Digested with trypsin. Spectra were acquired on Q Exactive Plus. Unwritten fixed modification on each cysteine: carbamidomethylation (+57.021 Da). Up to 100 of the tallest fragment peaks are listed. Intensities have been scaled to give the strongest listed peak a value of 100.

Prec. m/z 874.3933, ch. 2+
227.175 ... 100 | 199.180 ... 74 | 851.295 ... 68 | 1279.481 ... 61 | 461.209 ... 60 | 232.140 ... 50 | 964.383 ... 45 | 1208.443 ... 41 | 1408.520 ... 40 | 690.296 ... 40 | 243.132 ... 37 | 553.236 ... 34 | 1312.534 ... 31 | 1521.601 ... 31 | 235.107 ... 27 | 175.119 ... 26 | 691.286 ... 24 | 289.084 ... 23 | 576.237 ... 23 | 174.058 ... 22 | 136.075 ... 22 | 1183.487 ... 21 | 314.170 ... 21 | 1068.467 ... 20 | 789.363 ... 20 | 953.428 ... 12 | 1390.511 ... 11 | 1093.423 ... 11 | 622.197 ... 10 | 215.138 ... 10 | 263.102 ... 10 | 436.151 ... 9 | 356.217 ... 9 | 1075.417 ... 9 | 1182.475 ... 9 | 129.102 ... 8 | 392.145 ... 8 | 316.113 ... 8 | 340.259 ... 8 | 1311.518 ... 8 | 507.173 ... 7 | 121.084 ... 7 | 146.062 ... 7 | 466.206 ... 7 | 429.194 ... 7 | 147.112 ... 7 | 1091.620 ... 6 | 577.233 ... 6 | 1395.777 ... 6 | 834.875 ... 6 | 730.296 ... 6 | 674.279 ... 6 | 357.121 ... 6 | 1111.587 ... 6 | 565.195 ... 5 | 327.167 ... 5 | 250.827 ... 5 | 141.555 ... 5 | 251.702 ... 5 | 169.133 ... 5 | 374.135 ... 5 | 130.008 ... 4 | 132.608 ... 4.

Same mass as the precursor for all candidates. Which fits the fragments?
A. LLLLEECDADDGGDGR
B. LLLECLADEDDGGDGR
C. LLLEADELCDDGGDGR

C, peptide LLLEADELCDDGGDGR.

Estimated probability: 99%
Ions assigned:
y1	175.12
a2	199.18
internal LE-28	215.14
b2	227.18
y2	232.14
internal LE	243.13
internal LEA	314.17
internal EAD	316.11
b3	340.26
internal LLE	356.22
internal LEAD	429.19
y5	461.21
y6	576.24
y8	851.30
y9	964.38
y10-18	1075.42
y10	1093.42
y11	1208.44
y12	1279.48
y13-18	1390.51
y13	1408.52
y14	1521.60